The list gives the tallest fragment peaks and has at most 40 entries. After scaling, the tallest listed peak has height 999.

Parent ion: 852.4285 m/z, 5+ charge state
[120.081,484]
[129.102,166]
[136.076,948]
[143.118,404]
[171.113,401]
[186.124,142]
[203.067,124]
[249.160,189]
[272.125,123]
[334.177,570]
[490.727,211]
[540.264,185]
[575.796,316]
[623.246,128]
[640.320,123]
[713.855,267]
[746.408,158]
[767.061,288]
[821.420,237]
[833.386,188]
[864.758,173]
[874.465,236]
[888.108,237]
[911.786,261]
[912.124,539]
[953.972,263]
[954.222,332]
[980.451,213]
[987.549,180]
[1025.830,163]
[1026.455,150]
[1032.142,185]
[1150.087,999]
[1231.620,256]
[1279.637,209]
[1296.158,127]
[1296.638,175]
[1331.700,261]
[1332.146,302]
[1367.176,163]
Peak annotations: y6 = 746.408, y7 = 874.465, y8 = 987.549, y19²⁺ = 1150.087, y19³⁺ = 767.061, y20²⁺ = 1231.620, y20³⁺ = 821.420, y22³⁺ = 888.108, y23²⁺ = 1367.176, y23³⁺ = 911.786, b2 = 171.113, b3 = 334.177, b12 = 1279.637, b12²⁺ = 640.320, b13²⁺ = 713.855, y1-H2O = 129.102, b9-H2O = 980.451, b9-H2O²⁺ = 490.727, a2 = 143.118, internal-SD = 203.067, internal-AAE = 272.125, internal-PSDHDA = 623.246, immonium F = 120.081, immonium Y = 136.076, y23³⁺ 13C = 912.124
First choice: VAYLPSDHDAPLFVAAEYPNVFKDEYGVYLQEVENKK
Confidence: high, 90%
Other contenders: none found
PTMs: none
Explained intensity: 72%
Source protein: Conserved hypothetical Archael protein (MMP1260, Q6LXT7)
Measured neutral mass: 4257.106 Da
Order taken from the database: V1-A2, L4-L12, A16-E17, P19-Y29, E32-K37

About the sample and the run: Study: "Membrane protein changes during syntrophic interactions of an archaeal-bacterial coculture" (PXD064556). Species in the dataset: Nitratidesulfovibrio vulgaris str. Hildenborough and Methanococcus maripaludis S2. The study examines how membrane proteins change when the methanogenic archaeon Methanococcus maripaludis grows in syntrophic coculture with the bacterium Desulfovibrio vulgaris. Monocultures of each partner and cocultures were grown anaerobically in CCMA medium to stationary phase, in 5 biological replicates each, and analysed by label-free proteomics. Sample details: treatment: monoculture; material: whole cells; medium: CCMA medium, anaerobic, 37 °C; time: stationary phase. The protease here was trypsin. Setup: Orbitrap Exploris 480, HCD.